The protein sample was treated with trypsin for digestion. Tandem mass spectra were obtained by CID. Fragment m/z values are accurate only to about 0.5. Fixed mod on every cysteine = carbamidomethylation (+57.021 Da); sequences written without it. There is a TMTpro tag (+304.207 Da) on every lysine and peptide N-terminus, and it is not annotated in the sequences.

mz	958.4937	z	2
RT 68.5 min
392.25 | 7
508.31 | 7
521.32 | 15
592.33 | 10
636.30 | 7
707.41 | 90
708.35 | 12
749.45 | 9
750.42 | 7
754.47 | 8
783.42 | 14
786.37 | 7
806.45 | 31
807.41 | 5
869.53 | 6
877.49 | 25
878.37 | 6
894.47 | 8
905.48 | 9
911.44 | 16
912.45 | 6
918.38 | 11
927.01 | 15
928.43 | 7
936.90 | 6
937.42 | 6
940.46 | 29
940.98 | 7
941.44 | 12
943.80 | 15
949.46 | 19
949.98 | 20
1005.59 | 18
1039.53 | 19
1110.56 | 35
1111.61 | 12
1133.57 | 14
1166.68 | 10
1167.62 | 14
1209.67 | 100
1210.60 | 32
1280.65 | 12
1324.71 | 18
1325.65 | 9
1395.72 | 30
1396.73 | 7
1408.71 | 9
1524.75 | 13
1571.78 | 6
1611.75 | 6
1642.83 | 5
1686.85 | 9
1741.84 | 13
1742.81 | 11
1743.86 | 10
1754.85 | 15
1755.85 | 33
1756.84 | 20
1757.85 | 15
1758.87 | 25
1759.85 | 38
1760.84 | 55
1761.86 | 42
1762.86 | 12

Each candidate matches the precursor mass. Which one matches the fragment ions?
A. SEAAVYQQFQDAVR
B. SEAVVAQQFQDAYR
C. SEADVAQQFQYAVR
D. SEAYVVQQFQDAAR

Best fit: C

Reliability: firm
Interpreted peaks: 392.25 = b1 | 508.31 = y4 | 521.32 = b2 | 592.33 = b3 | 636.30 = y5 | 707.41 = b4 | 708.35 = b4 iso1 | 783.42 = y6 | 806.45 = b5 | 807.41 = b5 iso1 | 877.49 = b6 | 878.37 = b6 iso1 | 894.47 = y7-NH3 | 911.44 = y7 | 912.45 = y7 iso1 | 949.46 = precursor-H2O++ | 1005.59 = b7 | 1039.53 = y8 | 1110.56 = y9 | 1111.61 = y9 iso1 | 1133.57 = b8 | 1209.67 = y10 | 1210.60 = y10 iso1 | 1280.65 = b9 | 1324.71 = y11 | 1325.65 = y11 iso1 | 1395.72 = y12 | 1396.73 = y12 iso1 | 1408.71 = b10 | 1524.75 = y13 | 1571.78 = b11 | 1642.83 = b12 | 1741.84 = b13 | 1742.81 = b13 iso1